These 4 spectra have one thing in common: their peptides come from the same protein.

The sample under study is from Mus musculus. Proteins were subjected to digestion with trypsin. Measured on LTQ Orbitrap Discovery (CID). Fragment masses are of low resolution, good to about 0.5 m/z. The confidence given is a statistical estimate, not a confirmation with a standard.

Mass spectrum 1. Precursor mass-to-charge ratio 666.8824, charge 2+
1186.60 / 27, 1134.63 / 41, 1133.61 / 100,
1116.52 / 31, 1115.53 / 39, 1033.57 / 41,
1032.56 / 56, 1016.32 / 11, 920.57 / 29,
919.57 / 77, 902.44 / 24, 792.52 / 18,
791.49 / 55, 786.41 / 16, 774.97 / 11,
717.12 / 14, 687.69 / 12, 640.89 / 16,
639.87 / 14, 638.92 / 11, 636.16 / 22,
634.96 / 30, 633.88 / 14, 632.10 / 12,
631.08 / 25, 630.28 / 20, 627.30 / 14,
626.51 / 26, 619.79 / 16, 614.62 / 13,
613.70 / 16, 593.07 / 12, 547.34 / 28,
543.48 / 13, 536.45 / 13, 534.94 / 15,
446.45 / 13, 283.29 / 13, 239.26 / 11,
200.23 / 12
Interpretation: AKTIQMLTEAVK
Est. probability: 0.99
Next best: -
Identified fragments:
1133.61	y10
919.57	y8
1032.56	y9
791.49	y7
1033.57	y9 M+1
1134.63	y10 M+1
920.57	y8 M+1
547.34	y5
1186.60	b11
902.44	y8-NH3
792.52	y7 M+1
786.41	b7
446.45	y4
283.29	b3-H2O
200.23	b2

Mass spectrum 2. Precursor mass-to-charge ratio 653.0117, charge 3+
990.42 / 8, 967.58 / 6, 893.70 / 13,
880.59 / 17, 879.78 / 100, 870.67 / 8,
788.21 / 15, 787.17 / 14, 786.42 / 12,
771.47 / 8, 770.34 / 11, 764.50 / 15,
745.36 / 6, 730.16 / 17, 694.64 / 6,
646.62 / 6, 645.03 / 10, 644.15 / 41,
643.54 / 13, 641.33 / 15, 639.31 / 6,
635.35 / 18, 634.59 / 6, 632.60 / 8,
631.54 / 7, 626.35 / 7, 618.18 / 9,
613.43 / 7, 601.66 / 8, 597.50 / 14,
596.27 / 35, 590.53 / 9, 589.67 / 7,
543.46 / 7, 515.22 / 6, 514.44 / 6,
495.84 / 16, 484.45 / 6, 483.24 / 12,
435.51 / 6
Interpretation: AKWLKEPNPEAEELFR
Est. probability: 0.99
Next best: -
Identified fragments:
879.78	y14++
730.16	y12++
495.84	y8++
764.50	y6
893.70	y7
786.42	y13++
870.67	y14-H2O++
990.42	y8
601.66	y10++
967.58	b8
435.51	y3

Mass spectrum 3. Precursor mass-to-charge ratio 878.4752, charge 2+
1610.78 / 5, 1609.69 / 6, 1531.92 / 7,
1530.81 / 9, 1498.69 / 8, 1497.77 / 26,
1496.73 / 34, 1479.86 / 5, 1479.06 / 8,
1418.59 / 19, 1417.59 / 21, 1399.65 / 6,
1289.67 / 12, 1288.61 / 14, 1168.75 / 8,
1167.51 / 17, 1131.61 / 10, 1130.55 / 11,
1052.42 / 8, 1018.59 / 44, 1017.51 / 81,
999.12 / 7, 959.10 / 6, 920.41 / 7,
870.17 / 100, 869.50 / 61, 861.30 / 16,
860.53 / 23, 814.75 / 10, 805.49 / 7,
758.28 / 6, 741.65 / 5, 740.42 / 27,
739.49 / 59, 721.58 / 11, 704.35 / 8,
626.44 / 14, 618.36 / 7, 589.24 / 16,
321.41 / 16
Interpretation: KPLESALPSEDLTDLK
Est. probability: 0.99
Next best: -
Identified fragments:
1017.51	y9
869.50	precursor-H2O++
739.49	b7
1018.59	y9 M+1
1496.73	b14
740.42	b7 M+1
1497.77	b14 M+1
1417.59	y13
1418.59	y13 M+1
1167.51	b11
589.24	y5
1288.61	y12
626.44	b6
1289.67	y12 M+1
1130.55	y10
814.75	y15++
1530.81	y14
704.35	y6
1052.42	b10
1531.92	y14 M+1
920.41	y8
1399.65	y13-H2O

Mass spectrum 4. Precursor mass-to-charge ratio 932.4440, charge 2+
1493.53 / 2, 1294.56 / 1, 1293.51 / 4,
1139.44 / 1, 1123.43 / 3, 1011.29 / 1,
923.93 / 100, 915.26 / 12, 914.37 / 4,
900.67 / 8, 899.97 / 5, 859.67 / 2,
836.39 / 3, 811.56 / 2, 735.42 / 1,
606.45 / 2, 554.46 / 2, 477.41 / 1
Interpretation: QNKAEGLGMVTEEGSGEK
Est. probability: 0.99
Next best: -
Identified fragments:
923.93	precursor-H2O++
1293.51	y13
836.39	y8
1123.43	y11
811.56	y16++
735.42	y7
1294.56	y13 M+1

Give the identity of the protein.
Ryanodine receptor 2 (Ryr2, E9Q401).